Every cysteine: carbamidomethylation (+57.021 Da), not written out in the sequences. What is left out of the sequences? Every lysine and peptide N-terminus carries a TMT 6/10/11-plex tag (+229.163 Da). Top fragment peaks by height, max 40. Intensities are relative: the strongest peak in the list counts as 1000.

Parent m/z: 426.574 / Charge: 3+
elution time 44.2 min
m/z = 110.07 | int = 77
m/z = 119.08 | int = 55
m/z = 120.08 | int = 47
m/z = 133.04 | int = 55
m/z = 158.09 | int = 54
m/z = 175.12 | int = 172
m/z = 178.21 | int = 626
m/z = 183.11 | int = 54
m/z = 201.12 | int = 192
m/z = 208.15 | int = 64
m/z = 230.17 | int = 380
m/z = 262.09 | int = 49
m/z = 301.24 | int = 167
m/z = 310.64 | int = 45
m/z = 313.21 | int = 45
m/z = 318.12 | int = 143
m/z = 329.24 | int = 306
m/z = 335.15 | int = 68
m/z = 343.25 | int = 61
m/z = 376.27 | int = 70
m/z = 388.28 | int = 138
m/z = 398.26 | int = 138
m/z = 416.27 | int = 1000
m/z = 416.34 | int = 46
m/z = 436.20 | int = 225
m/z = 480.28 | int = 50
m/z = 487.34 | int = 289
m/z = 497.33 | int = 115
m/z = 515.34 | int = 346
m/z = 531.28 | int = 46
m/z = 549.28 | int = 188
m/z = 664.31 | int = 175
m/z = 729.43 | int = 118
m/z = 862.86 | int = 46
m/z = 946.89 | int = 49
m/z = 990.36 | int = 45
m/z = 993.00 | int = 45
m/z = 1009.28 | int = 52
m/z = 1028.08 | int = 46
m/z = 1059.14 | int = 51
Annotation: 175.12 [y1 +R], 335.15 [y2 +C], 436.20 [y3 +T], 549.28 [y4 +L], 664.31 [y5 +D], 329.24 [b1 +V], 416.27 [b2 +S], 515.34 [b3 +V], 729.43 [b5 +VD], 158.09 [y1-17], 318.12 [y2-17], 531.28 [y4-18], 398.26 [b2-18], 497.33 [b3-18], 301.24 [a1], 388.28 [a2], 487.34 [a3], 262.09 [int. TC], 133.04 [Imm-C(cam)], 230.17 [cleaved tag]
First choice: VSVVDLTCR
Match probability: 99%
Close rivals: none in contention
Modified residues: only the fixed ones | Elemental formula: C51[13C]4H97N14[15N]O17S | Calculated mass: 1276.7012 Da | Bonds covered: 8 of 8 | Neutral mass: 1276.700 Da | Cleavage: one end was not made by the enzyme | Residues whose order the peaks leave open: none

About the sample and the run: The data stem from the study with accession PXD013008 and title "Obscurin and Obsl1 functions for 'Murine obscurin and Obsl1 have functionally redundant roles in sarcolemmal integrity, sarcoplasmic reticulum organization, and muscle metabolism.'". The sample was obtained from Mus musculus. Sample conditions: run type: fraction series; material: tibialis anterior muscle. The proteins were cleaved with trypsin. Fragmentation: HCD; instrument: LTQ Orbitrap Elite.